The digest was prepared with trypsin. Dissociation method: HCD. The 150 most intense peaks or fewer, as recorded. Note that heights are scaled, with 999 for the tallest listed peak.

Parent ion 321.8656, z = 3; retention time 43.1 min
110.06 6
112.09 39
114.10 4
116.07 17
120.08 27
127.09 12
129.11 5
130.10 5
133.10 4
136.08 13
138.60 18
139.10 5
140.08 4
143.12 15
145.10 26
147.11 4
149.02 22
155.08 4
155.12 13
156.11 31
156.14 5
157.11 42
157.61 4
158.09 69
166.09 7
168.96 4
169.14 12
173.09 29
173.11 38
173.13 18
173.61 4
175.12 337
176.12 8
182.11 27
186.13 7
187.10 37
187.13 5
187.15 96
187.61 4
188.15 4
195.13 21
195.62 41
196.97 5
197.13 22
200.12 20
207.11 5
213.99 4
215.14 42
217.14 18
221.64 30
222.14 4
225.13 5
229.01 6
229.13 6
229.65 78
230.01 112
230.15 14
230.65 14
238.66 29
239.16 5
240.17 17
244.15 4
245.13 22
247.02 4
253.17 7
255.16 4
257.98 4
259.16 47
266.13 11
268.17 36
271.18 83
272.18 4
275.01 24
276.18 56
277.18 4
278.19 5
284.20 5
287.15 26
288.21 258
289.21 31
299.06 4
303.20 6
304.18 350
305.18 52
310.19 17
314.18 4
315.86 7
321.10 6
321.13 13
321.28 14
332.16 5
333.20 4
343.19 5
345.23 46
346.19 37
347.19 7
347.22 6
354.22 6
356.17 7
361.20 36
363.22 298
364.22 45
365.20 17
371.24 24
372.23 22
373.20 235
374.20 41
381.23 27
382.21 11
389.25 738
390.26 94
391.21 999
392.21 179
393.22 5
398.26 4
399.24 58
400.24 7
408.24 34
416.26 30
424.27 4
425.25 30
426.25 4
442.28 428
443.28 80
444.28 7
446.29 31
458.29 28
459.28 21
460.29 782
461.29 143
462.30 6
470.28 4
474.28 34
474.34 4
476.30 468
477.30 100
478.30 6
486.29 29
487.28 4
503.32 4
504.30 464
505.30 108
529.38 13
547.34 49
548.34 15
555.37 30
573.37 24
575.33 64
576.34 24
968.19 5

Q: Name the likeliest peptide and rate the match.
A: RFSIATLR
Confidence in the match: 0.99

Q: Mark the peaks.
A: b_3 (391.21); y_4 (460.29); y_3 (389.25); a_4 (476.30); b_4 (504.30); y_4-H2O (442.28); b_2 (304.18); y_1 (175.12); a_3 (363.22); y_2 (288.21); b_3-H2O (373.20); b_3 M+1 (392.21); y_4 M+1 (461.29); b_4 M+1 (505.30); a_4 M+1 (477.30); int(TL-CO) (187.15); y_2-NH3 (271.18); y_4-H2O M+1 (443.28); y_1-NH3 (158.09); b_5 (575.33); a_2 (276.18); b_2 M+1 (305.18); a_5 (547.34); a_3 M+1 (364.22); y_1-H2O (157.11); int(TL) (215.14); imm. R-NH3 (112.09); b_3-H2O++ (187.10); y_2 M+1 (289.21); y_5-H2O (555.37); y_4-H2O++ (221.64); int(AT) (173.09); b_4-H2O (486.29); imm. F (120.08); b_2-NH3 (287.15); int(AT-CO) (145.10); y_3-H2O (371.24); b_5 M+1 (576.34); y_5 (573.37); y_3-NH3 (372.23); int(TL-H2O) (197.13); y_3++ (195.13); a_5 M+1 (548.34); y_4++ (230.65); y_1 M+1 (176.12); prec-H2O+++ (315.86); y_3-H2O++ (186.13); y_4 M+2 (462.30); a_1 (129.11); b_3 M+2 (393.22); y_5-H2O++ (278.19); int(AT-H2O) (155.08); y_2-NH3 M+1 (272.18); y_4-H2O++ M+1 (222.14); int(TL-CO) M+1 (188.15); b_3-H2O++ M+1 (187.61)